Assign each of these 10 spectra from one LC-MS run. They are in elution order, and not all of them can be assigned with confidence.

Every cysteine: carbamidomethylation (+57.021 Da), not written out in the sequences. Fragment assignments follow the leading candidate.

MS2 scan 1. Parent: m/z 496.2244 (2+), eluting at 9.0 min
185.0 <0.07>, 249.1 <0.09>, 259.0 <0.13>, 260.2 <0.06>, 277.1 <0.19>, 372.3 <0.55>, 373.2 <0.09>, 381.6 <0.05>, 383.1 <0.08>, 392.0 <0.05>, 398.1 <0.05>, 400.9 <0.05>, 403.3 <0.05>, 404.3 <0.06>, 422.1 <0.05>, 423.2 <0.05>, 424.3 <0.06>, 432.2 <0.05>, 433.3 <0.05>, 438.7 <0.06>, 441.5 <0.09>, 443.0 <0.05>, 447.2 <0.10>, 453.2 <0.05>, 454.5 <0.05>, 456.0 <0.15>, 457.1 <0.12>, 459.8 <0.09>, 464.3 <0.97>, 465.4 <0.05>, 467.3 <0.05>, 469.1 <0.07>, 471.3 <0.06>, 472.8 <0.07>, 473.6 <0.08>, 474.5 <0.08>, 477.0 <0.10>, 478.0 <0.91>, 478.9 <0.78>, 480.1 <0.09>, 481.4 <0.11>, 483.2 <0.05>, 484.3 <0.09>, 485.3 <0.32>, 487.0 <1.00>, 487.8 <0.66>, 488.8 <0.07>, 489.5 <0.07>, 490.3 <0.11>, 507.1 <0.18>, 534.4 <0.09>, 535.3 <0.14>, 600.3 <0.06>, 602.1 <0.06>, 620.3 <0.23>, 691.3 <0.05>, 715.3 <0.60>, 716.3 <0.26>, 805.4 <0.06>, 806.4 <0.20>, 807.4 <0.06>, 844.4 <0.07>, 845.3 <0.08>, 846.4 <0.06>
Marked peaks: {"372.3": "y3", "485.3": "y4", "600.3": "y5", "715.3": "y6", "844.4": "y7", "277.1": "b2", "392.0": "b3", "507.1": "b4", "620.3": "b5", "845.3": "b7", "467.3": "y4-H2O", "259.0": "b2-H2O", "602.1": "b5-H2O", "249.1": "a2", "487.0": "parent-H2O 2+", "373.2": "y3 13C", "716.3": "y6 13C"}
What it could be:
1) M[Oxidation]EN[Deamidated]DLPQK - 99%
PTMs: oxidation on M1 and deamidation on N3
Calculated monoisotopic mass: 990.4328 Da
Explained intensity: 38%
Species: Homo sapiens

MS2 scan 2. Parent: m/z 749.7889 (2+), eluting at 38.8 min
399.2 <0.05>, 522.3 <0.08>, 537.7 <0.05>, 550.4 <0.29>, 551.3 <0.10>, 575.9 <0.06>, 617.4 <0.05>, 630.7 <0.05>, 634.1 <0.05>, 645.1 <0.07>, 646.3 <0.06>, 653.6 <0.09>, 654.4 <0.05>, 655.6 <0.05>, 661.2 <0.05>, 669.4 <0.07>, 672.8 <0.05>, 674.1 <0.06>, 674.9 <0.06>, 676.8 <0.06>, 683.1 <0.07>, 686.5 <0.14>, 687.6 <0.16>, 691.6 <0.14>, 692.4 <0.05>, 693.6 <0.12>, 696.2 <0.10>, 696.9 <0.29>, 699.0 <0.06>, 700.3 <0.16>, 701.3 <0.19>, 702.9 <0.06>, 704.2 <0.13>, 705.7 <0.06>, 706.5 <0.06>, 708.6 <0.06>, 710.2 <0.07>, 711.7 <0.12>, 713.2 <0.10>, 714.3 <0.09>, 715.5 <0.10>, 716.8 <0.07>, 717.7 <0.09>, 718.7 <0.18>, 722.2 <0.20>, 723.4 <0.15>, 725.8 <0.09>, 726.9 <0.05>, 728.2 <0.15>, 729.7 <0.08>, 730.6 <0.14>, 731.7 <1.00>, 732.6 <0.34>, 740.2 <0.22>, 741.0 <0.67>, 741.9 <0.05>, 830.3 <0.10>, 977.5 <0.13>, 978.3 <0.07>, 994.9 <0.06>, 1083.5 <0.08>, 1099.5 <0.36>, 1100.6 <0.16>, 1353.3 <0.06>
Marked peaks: nothing assigned
What it could be: none found

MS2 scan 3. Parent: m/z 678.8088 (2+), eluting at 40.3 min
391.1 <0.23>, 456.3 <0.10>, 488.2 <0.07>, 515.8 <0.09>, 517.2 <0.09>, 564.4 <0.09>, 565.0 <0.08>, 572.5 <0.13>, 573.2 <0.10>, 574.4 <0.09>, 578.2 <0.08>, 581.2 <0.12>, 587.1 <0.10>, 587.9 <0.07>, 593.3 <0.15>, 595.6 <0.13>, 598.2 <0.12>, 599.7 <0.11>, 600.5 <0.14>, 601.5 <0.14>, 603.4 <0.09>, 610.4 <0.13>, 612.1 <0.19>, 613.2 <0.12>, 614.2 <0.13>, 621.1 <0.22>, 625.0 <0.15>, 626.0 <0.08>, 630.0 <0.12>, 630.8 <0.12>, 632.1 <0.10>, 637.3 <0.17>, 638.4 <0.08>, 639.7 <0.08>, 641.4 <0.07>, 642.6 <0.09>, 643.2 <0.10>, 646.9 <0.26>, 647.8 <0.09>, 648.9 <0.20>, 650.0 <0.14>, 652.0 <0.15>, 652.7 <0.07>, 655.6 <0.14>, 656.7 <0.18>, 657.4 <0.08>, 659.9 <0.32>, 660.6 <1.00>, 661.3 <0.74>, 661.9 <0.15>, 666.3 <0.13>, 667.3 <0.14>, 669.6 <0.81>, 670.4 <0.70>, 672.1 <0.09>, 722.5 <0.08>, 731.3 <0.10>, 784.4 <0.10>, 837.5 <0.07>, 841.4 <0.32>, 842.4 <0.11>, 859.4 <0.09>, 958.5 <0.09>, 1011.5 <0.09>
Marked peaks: {"637.3": "y6", "784.4": "y7", "841.4": "y8", "1011.5": "y10", "573.2": "b6", "488.2": "a5", "669.6": "parent-H2O 2+", "638.4": "y6 13C", "842.4": "y8 13C"}
What it could be:
1) TDEGLGFNVM[Dioxidation]GGK - 30%
2) something else - 70%

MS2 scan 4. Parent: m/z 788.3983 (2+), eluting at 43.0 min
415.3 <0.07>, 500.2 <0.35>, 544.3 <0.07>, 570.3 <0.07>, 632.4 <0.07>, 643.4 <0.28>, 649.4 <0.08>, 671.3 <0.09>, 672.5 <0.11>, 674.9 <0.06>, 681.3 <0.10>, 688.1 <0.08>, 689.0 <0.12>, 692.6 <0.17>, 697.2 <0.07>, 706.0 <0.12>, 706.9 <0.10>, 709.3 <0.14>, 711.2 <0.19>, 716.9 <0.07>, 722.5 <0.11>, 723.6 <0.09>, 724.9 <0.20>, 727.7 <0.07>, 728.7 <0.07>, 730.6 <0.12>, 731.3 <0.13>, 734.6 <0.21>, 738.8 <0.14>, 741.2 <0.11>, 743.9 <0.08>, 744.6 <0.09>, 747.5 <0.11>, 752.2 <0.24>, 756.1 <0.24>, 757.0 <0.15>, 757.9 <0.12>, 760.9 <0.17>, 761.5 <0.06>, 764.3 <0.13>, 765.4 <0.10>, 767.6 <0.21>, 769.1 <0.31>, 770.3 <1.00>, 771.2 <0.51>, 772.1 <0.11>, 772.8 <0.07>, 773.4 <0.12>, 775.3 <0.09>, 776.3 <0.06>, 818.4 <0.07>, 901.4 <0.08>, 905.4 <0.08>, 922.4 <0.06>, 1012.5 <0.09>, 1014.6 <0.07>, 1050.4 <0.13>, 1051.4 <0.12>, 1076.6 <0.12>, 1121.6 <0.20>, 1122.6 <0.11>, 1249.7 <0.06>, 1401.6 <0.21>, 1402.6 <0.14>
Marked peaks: {"500.2": "y4", "922.4": "y7", "1050.4": "y8", "1121.6": "y9", "1076.6": "b9", "1401.6": "b12", "905.4": "y7-NH3", "764.3": "b7-H2O", "1122.6": "y9 13C", "1402.6": "b12 13C"}
What it could be:
1) LDLIAQQM[Dioxidation]MPEVR - 20%
2) LDLIAQQMM[Dioxidation]PEVR - 20%
3) something else - 60%
The site of the modification is ambiguous.

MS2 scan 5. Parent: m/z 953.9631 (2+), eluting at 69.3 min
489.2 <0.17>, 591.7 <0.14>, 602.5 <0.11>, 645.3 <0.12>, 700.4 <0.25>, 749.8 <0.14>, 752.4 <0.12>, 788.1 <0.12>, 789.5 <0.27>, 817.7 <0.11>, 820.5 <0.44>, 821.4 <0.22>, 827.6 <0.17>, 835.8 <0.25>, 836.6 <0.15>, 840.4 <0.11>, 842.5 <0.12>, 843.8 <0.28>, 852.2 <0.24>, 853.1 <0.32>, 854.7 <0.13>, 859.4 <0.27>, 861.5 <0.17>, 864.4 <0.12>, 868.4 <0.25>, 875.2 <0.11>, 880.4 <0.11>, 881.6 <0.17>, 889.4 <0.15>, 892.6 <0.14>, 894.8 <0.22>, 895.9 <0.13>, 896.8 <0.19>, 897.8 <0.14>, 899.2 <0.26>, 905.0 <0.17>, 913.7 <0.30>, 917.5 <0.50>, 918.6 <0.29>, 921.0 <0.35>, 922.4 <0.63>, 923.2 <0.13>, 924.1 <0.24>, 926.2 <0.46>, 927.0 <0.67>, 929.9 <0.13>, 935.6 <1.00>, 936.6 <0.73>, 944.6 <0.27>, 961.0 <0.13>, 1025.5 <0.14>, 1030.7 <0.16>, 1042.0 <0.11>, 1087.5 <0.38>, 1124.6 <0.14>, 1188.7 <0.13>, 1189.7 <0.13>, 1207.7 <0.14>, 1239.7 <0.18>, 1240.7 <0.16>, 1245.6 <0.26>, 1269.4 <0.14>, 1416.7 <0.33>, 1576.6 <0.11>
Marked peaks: {"489.2": "y4", "602.5": "y5", "820.5": "y6", "1030.7": "y8", "1188.7": "y10", "1245.6": "y11", "789.5": "y14 2+", "645.3": "b6-NH3", "859.4": "b9-H2O", "1087.5": "y9 or b11", "821.4": "y6 13C"}
What it could be:
1) EAEFGQGTGPIW[Dioxidation]LNEVK - 40%
2) something else - 60%

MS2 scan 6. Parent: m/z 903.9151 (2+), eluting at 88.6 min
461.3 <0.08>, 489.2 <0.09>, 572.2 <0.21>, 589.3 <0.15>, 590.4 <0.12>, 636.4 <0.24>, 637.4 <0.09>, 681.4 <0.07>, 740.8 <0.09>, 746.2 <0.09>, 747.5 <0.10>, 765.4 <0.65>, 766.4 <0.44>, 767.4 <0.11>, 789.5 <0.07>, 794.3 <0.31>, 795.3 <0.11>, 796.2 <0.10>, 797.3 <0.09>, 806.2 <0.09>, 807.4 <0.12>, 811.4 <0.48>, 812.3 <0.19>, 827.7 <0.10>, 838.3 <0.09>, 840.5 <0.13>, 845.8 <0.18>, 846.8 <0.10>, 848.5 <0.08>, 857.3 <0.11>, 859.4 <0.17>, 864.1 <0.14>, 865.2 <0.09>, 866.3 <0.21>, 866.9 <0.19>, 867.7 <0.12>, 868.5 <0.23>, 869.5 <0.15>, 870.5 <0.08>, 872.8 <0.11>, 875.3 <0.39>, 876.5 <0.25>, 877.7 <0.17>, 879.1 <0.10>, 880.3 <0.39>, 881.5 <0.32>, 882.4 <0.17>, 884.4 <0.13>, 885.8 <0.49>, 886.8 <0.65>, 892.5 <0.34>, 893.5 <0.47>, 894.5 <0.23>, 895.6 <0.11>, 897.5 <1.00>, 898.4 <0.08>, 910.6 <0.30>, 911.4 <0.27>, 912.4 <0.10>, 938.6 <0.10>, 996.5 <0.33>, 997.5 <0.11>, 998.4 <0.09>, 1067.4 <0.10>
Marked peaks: {"572.2": "y4", "897.5": "y7", "996.5": "y8", "1067.4": "y9", "811.4": "b7", "892.5": "b8-H2O", "893.5": "b8-NH3", "812.3": "b7 13C", "894.5": "b8-NH3 13C", "898.4": "y7 13C", "997.5": "y8 13C"}
What it could be:
1) VFNDYTAVPDLYFEN - 50%
2) something else - 50%

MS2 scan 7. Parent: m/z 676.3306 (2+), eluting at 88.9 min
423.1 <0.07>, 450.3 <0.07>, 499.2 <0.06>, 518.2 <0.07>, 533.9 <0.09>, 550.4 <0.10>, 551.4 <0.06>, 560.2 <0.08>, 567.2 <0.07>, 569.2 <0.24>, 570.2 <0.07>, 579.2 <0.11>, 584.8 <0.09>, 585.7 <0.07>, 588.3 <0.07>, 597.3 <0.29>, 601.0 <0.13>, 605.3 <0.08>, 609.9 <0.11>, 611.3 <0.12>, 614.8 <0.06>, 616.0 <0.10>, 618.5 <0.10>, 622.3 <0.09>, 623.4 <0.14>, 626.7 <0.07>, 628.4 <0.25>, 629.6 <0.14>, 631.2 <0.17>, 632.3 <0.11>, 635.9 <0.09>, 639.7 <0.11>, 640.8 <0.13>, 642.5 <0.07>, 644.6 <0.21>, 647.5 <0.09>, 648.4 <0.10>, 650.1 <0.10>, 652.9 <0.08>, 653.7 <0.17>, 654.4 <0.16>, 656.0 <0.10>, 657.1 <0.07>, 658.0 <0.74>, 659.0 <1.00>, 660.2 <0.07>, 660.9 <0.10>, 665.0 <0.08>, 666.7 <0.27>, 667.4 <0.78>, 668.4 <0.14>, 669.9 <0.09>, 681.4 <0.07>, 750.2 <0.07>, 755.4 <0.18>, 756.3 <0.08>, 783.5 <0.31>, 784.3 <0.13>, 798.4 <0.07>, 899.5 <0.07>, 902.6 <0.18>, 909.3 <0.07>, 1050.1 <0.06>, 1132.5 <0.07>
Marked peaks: {"450.3": "y4", "597.3": "y5", "783.5": "y6", "569.2": "b5", "755.4": "b6", "902.6": "b7", "1132.5": "b9", "667.4": "parent-H2O 2+", "570.2": "b5 13C", "756.3": "b6 13C", "784.3": "y6 13C"}
What it could be:
1) EVVLQWFTENS - 65%
2) something else - 35%

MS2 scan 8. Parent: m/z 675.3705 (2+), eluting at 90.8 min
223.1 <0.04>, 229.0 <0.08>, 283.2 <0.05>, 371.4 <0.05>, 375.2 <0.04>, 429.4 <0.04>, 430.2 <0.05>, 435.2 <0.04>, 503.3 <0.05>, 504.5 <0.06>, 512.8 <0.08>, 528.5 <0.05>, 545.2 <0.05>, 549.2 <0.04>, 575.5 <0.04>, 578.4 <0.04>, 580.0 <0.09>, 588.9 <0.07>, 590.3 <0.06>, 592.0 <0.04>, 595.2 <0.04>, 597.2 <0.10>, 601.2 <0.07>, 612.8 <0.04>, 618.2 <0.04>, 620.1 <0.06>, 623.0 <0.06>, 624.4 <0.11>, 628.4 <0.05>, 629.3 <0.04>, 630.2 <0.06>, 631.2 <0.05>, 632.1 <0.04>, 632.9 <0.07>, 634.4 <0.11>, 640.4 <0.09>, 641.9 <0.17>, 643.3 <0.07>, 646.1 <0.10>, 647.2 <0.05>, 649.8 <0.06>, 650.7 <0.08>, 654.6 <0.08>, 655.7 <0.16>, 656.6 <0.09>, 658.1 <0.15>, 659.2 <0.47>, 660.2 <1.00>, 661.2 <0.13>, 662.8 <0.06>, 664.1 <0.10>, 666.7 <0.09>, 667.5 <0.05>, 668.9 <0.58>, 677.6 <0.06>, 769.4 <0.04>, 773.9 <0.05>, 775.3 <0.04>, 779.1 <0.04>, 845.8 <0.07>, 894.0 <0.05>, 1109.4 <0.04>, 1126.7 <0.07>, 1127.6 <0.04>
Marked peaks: {"375.2": "y3", "229.0": "b2", "643.3": "b5-H2O"}
What it could be:
1) EVLRM[Dioxidation]RGTISR - 35%
2) something else - 65%

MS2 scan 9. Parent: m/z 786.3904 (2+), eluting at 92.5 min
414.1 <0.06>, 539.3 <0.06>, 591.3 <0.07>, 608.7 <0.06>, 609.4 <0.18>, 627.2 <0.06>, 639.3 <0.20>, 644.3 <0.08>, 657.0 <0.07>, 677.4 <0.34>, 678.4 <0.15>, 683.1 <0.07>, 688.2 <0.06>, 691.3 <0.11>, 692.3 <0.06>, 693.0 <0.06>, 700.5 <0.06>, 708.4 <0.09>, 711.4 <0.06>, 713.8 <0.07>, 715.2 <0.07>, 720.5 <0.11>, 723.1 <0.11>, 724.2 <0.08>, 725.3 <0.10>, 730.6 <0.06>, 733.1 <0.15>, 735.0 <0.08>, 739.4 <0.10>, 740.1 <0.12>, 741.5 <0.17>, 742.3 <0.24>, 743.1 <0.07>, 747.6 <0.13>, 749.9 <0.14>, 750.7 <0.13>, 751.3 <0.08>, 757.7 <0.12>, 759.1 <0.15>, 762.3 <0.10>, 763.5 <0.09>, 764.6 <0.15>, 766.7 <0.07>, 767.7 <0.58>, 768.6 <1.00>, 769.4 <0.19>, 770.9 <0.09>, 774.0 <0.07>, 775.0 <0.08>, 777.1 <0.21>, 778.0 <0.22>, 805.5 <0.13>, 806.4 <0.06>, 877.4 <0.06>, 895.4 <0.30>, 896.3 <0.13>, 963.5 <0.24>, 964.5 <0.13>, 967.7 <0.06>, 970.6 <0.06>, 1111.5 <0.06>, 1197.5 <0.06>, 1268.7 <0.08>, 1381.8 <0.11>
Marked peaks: {"677.4": "y6", "805.5": "y7", "963.5": "y9", "609.4": "b5", "895.4": "b8", "1268.7": "b11", "1381.8": "b12", "591.3": "b5-H2O", "877.4": "b8-H2O", "806.4": "y7 13C", "896.3": "b8 13C", "964.5": "y9 13C"}
What it could be:
1) NSLFFSAQPFEITA - 80%
2) something else - 20%

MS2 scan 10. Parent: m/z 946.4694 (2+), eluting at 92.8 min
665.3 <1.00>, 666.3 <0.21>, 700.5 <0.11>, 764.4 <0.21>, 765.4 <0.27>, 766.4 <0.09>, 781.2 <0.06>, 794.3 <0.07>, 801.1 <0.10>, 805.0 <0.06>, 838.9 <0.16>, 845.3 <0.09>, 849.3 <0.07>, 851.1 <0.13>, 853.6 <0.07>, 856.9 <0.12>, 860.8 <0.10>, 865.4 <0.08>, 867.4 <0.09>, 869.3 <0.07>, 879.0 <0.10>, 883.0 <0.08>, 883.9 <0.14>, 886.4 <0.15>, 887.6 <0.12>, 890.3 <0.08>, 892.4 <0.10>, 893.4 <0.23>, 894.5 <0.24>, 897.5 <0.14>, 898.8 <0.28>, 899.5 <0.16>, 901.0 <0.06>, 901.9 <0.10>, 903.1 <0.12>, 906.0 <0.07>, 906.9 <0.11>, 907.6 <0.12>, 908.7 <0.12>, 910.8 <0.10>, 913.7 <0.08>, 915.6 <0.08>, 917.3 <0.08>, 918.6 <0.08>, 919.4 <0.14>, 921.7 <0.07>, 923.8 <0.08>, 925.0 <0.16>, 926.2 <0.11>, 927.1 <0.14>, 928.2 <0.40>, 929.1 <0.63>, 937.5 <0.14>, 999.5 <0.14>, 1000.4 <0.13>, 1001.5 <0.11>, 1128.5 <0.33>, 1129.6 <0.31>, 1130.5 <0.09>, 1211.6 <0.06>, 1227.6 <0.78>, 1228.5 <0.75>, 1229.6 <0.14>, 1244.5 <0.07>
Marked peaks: {"665.3": "y6", "764.4": "y7", "893.4": "y8", "700.5": "b6", "886.4": "b8", "999.5": "b9", "1128.5": "b10", "1227.6": "b11", "869.3": "b8-NH3", "937.5": "parent-H2O 2+", "666.3": "y6 13C", "1228.5": "b11 13C"}
What it could be:
1) FQPEVVDALEVPLGDYT - 60%
2) something else - 40%

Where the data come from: Experimental condition: organism: Homo sapiens; material: aortic valve tissue extracellular vesicles. Enzyme used for proteolysis: trypsin. MS/MS on Orbitrap Fusion Lumos, fragmentation by CID. Fragment m/z values are accurate only to about 0.5.